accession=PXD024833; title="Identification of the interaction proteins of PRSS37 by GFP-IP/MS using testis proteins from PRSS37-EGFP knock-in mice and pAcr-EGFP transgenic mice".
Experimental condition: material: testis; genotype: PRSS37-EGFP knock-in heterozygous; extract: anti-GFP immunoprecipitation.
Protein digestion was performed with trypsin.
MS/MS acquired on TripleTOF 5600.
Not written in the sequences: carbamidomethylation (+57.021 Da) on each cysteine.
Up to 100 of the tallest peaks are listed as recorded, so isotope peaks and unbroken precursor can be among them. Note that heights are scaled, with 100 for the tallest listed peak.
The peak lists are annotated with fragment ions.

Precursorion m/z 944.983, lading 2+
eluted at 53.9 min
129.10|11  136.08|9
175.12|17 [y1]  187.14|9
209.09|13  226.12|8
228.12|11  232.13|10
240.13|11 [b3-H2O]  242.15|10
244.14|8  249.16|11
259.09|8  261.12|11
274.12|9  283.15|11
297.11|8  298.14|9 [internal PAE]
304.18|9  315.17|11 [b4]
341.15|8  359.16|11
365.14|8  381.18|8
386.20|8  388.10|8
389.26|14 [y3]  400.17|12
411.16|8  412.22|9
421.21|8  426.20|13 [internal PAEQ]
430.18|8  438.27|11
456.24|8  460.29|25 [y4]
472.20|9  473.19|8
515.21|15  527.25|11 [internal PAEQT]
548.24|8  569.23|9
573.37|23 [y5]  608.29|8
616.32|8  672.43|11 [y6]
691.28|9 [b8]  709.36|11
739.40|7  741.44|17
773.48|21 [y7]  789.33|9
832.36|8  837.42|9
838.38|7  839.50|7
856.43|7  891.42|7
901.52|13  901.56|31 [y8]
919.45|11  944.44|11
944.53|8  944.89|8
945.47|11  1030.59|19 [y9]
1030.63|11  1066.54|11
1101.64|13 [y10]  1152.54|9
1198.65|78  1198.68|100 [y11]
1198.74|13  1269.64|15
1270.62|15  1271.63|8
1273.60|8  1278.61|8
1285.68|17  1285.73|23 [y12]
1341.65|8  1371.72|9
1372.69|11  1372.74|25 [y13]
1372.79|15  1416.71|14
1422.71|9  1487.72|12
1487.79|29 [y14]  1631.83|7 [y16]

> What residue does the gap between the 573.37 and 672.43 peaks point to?
Gap 99.06: valine (V), residue mass 99.07.

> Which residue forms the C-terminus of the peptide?
Arginine [R].

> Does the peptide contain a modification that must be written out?
No, there is none to report.

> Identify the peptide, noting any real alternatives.
ASVGSDSSPAEQTVLATLR
Match confidence: very high, 99%